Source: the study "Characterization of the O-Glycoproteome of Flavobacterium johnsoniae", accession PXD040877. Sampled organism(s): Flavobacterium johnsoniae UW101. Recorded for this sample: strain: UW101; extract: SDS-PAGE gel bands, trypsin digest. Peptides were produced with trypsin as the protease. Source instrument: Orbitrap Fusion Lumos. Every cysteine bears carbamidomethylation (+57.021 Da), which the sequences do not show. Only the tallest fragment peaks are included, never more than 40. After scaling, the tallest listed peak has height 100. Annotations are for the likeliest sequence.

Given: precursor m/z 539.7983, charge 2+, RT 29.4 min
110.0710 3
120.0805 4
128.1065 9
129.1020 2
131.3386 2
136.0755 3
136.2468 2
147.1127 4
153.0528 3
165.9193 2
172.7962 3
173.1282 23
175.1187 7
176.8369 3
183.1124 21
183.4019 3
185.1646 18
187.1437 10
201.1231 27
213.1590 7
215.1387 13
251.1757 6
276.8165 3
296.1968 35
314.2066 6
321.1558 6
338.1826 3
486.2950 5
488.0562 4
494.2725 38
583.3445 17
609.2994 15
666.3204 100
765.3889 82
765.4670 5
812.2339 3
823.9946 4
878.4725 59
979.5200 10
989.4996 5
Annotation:
175.1187  y(1)
338.1826  y(2)
494.2725  y(4)
609.2994  y(5)
666.3204  y(6)
765.3889  y(7)
878.4725  y(8)
979.5200  y(9)
201.1231  b(2)
314.2066  b(3)
321.1558  y(2)-NH3
183.1124  b(2)-H2O
296.1968  b(3)-H2O
173.1282  a(2)
185.1646  int. LV-CO
187.1437  int. TL-CO
213.1590  int. LV
215.1387  int. TL
136.0755  immonium Y
Leading candidate: VTLVGDGVYR [0.99]
Modifications: none | Molecular formula: C48H79N13O15 | Cleavages seen: 8 of 9 | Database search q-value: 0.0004 | Neutral mass: 1077.582 Da | Stretches of unproven order: G7-V8